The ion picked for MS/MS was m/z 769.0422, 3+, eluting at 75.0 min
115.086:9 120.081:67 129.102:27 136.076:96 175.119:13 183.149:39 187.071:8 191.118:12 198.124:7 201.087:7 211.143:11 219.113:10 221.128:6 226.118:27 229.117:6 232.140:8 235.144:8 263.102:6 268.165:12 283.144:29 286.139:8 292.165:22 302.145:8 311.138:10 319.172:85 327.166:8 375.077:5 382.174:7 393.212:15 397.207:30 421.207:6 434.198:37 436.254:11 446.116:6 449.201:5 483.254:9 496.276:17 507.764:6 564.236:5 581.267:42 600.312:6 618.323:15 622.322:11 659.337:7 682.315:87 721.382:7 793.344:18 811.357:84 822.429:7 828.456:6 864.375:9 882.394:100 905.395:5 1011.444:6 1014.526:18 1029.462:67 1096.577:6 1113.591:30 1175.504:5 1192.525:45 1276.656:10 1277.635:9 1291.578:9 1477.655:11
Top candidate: YKTPQPIGEVYFAETFDSGR
Assignment confidence: confident, 99%
Mods: none | Molecular formula: C106H153N25O33 | Precursor mass error: -0.6 ppm | Protein match: Calmegin (CLGN, O14967) | Location: 51-70 | Protein's organism: Homo sapiens
Peak annotations: 882.394 -> y8; 136.076 -> imm. Y; 682.315 -> y6; 319.172 -> y3; 811.357 -> y7; 120.081 -> imm. F; 1029.462 -> y9; 1192.525 -> y10; 581.267 -> y5; 183.149 -> int(PI-CO); 434.198 -> y4; 1113.591 -> b10; 397.207 -> int(PIGE); 283.144 -> int(YF-CO); 226.118 -> int(PQ); 292.165 -> b2; 1014.526 -> b9; 793.344 -> y7-H2O; 496.276 -> int(PIGEV); 618.323 -> b5; 393.212 -> b3; 175.119 -> y1; 191.118 -> int(FA-CO); 268.165 -> int(PIG); 211.143 -> int(PI); 1477.655 -> y13; 622.322 -> int(PQPIGE); 436.254 -> int(PQPI); 219.113 -> int(FA); 1276.656 -> b11; 311.138 -> int(YF); 864.375 -> y8-H2O; 286.139 -> int(GEV); 302.145 -> y3-NH3; 187.071 -> int(GE); 232.140 -> y2; 327.166 -> int(TPQ); 201.087 -> int(AE); 198.124 -> int(PQ-CO); 659.337 -> int(PIGEVY); 382.174 -> int(YFA); 828.456 -> b7; 1011.444 -> y9-H2O; 600.312 -> b5-H2O; 229.117 -> int(EV); 263.102 -> int(FD); 507.764 -> b9^2; 449.201 -> int(GEVY); 564.236 -> y5-NH3; 1175.504 -> y10-NH3

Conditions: Sample: Homo sapiens. Recorded for this sample: clinical group: histologically normal; time: adult; material: testis; extract: basic reversed-phase peptide fractionation; method: basic reversed-phase fractionation, LTQ Orbitrap Elite; fraction: 13. The protease here was trypsin. Fragmentation mode: HCD.